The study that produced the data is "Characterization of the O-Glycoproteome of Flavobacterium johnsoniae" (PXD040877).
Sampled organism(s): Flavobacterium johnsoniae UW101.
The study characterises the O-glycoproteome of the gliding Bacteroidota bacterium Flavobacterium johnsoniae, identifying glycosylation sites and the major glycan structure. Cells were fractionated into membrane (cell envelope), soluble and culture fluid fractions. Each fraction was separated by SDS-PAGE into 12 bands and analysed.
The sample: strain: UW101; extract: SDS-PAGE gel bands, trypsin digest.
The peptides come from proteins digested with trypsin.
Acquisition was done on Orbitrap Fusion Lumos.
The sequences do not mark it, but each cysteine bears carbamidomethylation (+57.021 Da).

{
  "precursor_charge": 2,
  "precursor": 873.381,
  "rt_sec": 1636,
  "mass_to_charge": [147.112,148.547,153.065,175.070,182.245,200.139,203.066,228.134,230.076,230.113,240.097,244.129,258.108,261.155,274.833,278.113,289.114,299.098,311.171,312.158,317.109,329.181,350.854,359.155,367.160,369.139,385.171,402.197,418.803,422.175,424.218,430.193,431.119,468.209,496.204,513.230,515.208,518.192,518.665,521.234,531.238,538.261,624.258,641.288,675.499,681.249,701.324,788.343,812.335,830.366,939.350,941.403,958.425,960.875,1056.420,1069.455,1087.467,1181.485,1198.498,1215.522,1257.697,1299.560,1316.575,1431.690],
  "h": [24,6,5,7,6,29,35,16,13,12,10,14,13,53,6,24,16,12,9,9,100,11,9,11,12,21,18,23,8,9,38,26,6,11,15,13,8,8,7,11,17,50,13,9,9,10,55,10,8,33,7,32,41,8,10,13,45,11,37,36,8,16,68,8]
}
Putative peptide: SDNLTQEQEYNYNK
P(correct): 0.99
PTMs: none
Monoisotopic mass: 1744.7540 Da
Matched intensity: 79%
Backbone bonds with an ion: 12 of 13
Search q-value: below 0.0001
Source protein: DUF6377 domain-containing protein (Fjoh_3390, A5FEH1)
Residues: 65-78
Protein's organism: Flavobacterium johnsoniae
Precursor neutral mass: 1744.747 Da
Order not fixed by the main ion series: S1-D2
Assignments: 147.112: y1 | 261.155: y2 | 424.218: y3 | 538.261: y4 | 701.324: y5 | 830.366: y6 | 958.425: y7 | 1087.467: y8 | 1215.522: y9 | 1316.575: y10 | 203.066: b2 | 317.109: b3 | 430.193: b4 | 531.238: b5 | 788.343: b7 | 244.129: y2-17 | 521.234: y4-17 | 941.403: y7-17 | 1069.455: y8-18 | 1198.498: y9-17 | 299.098: b3-18 | 513.230: b5-18 | 641.288: b6-18 | 175.070: a2 | 289.114: a3 | 402.197: a4 | 200.139: int NL-28 | 228.134: int NL | 230.076: int DN | 230.113: int TQ | 240.097: int QE-18 | 258.108: int QE | 278.113: int YN | 311.171: int NLT-18 | 329.181: int NLT | 359.155: int TQE | 515.208: int QEQE